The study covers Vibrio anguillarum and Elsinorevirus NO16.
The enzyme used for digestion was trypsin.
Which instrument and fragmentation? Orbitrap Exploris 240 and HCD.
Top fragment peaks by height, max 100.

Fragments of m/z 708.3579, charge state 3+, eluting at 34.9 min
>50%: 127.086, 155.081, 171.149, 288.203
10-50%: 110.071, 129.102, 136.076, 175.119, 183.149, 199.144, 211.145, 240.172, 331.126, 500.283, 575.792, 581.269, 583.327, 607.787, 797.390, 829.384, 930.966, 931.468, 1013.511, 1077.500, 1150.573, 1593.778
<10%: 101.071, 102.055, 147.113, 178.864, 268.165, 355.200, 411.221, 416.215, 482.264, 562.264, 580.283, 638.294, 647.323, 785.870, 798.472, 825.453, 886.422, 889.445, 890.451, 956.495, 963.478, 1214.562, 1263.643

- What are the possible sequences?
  {"VVGPISGADLHGMLEM[+15.9949]PDLR": "secure"}

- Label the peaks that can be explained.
  102.06  immonium E
110.07  immonium H
127.09  internal GP-CO
155.08  internal GP
171.15  a2
175.12  y1
183.15  internal PI-CO
199.14  b2
211.15  internal PI
268.17  internal GPI
288.20  y2
331.13  internal SGAD
355.20  internal GPIS
500.28  y4
607.79  y10(2+)
647.32  y5
785.87  y14(2+)
797.39  y15-CH4SO(2+)
829.38  y15(2+)
889.45  y7
890.45  y7+i
1013.51  y9-CH4SO
1077.50  y9
1150.57  y10-CH4SO
1214.56  y10
1263.64  y11-CH4SO
1593.78  y15-CH4SO

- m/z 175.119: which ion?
  What appears at m/z 175.119 is y1, namely the last residue (R), charge 1+.

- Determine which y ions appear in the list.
  y1, y2, y4, y5, y7, y9, y10, y14 and y15.

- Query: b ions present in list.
  b2.